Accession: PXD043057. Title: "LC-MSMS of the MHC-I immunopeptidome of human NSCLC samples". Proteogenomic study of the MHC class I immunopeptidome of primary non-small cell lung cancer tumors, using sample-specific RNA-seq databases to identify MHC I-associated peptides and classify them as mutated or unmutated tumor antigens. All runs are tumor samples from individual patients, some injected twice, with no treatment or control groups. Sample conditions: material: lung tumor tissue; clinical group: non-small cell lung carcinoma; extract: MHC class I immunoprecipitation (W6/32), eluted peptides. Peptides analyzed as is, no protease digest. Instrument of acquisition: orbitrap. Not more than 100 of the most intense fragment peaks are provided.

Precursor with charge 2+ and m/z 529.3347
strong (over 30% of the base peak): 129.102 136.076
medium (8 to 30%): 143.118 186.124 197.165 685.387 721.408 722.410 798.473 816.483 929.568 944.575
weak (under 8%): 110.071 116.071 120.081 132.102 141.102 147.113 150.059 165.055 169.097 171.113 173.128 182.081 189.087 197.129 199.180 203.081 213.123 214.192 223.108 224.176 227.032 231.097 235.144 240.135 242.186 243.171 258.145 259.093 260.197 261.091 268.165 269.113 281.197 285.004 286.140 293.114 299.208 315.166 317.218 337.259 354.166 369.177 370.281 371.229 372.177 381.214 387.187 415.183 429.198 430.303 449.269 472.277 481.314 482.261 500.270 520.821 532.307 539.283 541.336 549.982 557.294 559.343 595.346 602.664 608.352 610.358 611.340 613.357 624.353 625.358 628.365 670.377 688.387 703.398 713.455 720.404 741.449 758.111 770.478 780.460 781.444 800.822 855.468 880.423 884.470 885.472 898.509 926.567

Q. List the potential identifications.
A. KLKEELGKL - 99%

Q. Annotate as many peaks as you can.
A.
ion	m/z
y1	132.102
a2	214.192
b2-H2O	224.176
b2	242.186
y2-NH3	243.171
y2	260.197
y3-H2O	299.208
y3	317.218
internal EEL-H2O	354.166
internal KEE-H2O	369.177
b3	370.281
b6^2	371.229
internal EEL	372.177
internal KEE	387.187
internal EELG	429.198
y4	430.303
b4-H2O	481.314
internal LKEE	500.270
prec-NH3^2	520.821
y5-H2O	541.336
y5	559.343
b5-H2O	610.358
b5-NH3	611.340
b5	628.365
y6-H2O	670.377
y6	688.387
a6	713.455
b6	741.449
a7	770.478
b7-H2O	780.460
b7-NH3	781.444
b7	798.473
y7	816.483
b8	926.567
y8	929.568

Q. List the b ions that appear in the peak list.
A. b2, b3, b5, b6, b7 and b8.

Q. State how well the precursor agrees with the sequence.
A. From the calculated m/z, 529.3344, an error of +0.5 ppm follows.